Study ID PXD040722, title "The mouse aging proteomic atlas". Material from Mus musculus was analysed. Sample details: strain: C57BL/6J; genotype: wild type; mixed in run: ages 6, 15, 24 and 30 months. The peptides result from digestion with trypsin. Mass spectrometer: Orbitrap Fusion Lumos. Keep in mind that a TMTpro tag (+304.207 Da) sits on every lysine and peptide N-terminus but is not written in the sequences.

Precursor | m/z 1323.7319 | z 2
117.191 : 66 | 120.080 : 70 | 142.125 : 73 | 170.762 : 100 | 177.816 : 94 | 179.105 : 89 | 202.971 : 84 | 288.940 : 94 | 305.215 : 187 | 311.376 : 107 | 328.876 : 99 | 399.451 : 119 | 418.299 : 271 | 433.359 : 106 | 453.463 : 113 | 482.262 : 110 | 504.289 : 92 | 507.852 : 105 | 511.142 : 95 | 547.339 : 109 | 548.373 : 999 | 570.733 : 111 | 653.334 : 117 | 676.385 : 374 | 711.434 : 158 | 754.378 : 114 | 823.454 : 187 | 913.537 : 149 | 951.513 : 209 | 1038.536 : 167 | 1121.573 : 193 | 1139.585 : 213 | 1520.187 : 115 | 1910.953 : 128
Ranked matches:
* IEEFQSTPGDIVITTYPK (confidence 99%)
Molecular formula: C109[13C]14H194N22[15N]4O37
Precursor error: +1.6 ppm
Backbone bonds with an ion: 10 of 17
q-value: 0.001
Precursor neutral mass: 2645.449 Da
Order taken from the database: P8-I13, P17-K18
Ions assigned: immonium F 120.080, cleaved tag 305.215, b1 418.299, internal-PGDIV 482.262, b2 547.339, y2 548.373, b3 676.385, y3 711.434, b4 823.454, y5 913.537, b5 951.513, b6 1038.536, b7-H2O 1121.573, b7 1139.585